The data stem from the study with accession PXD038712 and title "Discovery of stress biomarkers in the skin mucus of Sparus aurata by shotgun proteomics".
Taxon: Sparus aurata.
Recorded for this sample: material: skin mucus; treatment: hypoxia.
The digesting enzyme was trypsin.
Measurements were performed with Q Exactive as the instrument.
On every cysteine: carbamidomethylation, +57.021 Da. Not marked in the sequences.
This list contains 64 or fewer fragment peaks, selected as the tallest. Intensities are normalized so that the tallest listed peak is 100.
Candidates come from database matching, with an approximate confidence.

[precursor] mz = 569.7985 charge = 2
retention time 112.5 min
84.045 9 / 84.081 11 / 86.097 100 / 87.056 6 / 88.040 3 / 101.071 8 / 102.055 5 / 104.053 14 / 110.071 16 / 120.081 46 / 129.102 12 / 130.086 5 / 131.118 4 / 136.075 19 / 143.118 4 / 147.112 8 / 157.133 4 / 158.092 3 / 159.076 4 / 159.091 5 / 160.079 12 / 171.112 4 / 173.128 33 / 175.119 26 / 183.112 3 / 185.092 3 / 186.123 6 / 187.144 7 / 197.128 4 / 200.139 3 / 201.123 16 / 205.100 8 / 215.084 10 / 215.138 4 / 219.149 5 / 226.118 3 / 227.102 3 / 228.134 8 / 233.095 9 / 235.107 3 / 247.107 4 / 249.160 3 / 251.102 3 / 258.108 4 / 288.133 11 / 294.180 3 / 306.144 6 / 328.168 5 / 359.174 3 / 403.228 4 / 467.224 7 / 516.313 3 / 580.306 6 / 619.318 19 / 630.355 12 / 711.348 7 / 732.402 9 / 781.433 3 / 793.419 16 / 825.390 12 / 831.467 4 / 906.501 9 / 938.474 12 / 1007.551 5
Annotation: y1 +R = 175.119 | y3 +YE = 467.224 | y4 +I = 580.306 | y5 +M = 711.348 | y6 +N = 825.390 | y7 +L = 938.474 | b2 +SI = 201.123 | y1-17 = 158.092 | b2-18 = 183.112 | a2 = 173.128 | internal-LN-28 = 200.139 | internal-LN = 228.134 | internal-LNM = 359.174 | imm(E-18) = 84.045 | imm(L/I) = 86.097 | imm(N) = 87.056 | imm(E) = 102.055 | imm(M) = 104.053 | imm(Y) = 136.075
Top hit: SILNMIYER
Confidence: 99%
Calculated mass: 1137.5852 Da
Error: -2.4 ppm
Cleavages seen: 6 of 8
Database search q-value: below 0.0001
Organism: Sparus aurata
Order not fixed by the main ion series: S1-I2, Y7-E8